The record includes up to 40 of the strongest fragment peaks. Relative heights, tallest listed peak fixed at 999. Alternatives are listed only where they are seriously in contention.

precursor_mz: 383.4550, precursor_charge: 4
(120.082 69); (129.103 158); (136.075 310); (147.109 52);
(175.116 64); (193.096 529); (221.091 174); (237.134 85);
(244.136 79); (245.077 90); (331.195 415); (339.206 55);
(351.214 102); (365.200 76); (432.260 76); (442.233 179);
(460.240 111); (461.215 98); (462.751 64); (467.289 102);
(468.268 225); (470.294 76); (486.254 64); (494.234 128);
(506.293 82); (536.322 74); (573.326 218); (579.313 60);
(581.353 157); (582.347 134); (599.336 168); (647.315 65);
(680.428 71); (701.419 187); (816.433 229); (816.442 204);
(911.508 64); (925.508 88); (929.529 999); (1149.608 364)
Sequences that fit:
1) VHQEIDEVIGHVR: 0.99
Monoisotopic mass: 1529.7950 Da
Intensity explained: 19%
Backbone bonds with an ion: 8 of 12
Order taken from the database: V1-H2, D6-E7, G10-V12
Identified fragments: 175.116 = y1; 237.134 = b2; 365.200 = b3; 462.751 = y8^2; 468.268 = y4; 494.234 = b4; 581.353 = y5; 680.428 = y6; 1149.608 = y10-NH3

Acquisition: enzyme=trypsin.